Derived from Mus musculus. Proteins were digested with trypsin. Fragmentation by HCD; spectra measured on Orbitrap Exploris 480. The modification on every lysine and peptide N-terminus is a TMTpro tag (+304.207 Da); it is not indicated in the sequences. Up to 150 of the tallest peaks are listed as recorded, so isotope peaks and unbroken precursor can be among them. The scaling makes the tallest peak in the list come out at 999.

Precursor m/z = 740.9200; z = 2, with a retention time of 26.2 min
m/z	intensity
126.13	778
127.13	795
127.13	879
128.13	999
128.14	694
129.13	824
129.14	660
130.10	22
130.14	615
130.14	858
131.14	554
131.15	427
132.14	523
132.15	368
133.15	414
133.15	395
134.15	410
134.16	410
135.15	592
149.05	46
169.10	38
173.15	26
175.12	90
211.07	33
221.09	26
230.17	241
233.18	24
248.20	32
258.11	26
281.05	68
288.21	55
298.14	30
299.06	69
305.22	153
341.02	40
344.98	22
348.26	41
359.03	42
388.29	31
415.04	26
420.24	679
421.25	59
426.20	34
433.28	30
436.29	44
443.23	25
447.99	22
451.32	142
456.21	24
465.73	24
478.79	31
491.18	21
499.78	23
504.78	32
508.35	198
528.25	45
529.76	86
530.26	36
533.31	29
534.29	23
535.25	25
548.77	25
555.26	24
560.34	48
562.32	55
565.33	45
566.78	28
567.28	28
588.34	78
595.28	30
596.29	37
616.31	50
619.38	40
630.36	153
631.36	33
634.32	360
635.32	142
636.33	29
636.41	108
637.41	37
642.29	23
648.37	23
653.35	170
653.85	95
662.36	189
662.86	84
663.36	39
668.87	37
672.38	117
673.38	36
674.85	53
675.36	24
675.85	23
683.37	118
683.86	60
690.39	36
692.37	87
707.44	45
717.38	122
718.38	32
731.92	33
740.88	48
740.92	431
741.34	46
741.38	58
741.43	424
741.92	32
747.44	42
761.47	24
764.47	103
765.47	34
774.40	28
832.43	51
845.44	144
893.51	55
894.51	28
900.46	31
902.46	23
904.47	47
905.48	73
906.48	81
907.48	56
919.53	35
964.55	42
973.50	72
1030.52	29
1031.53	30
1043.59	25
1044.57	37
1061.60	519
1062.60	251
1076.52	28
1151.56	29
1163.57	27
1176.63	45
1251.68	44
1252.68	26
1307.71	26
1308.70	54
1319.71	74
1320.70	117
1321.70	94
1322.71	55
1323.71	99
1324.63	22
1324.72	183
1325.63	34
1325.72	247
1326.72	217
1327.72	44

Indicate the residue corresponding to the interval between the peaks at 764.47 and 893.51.
Gap: 129.04 | Match: glutamate (E) | Residue mass: 129.04

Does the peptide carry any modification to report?
Nope.

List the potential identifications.
DPAEQQGK - high

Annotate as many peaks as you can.
126.13 [tag reporter]; 127.13 [tag reporter]; 127.13 [tag reporter]; 128.13 [tag reporter]; 128.14 [tag reporter]; 129.13 [tag reporter]; 129.14 [tag reporter]; 130.14 [tag reporter]; 130.14 [tag reporter]; 131.14 [tag reporter]; 131.15 [tag reporter]; 132.14 [tag reporter]; 132.15 [tag reporter]; 133.15 [tag reporter]; 133.15 [tag reporter]; 134.15 [tag reporter]; 134.16 [tag reporter]; 135.15 [tag reporter]; 298.14 [internal PAE]; 305.22 [tag ion]; 420.24 [b1]; 421.25 [b1 iso1]; 426.20 [internal PAEQ]; 451.32 [y1]; 508.35 [y2]; 560.34 [a3]; 588.34 [b3]; 619.38 [y3-17]; 636.41 [y3]; 637.41 [y3 iso1]; 717.38 [b4]; 718.38 [b4 iso1]; 731.92 [precursor-18^2+]; 740.92 [precursor^2+]; 741.43 [precursor^2+ iso1]; 741.92 [precursor^2+ iso2]; 747.44 [y4-17]; 764.47 [y4]; 765.47 [y4 iso1]; 845.44 [b5]; 893.51 [y5]; 894.51 [y5 iso1]; 964.55 [y6]; 973.50 [b6]; 1030.52 [b7]; 1031.53 [b7 iso1]; 1043.59 [y7-18]; 1044.57 [y7-17]; 1061.60 [y7]; 1062.60 [y7 iso1]
Looks chimeric with: QEPDGAGAK/2 at m/z 740.92, with 562.32 [b2]; 707.44 [y5]; 774.40 [b4]; 902.46 [b6]; 919.53 [y7]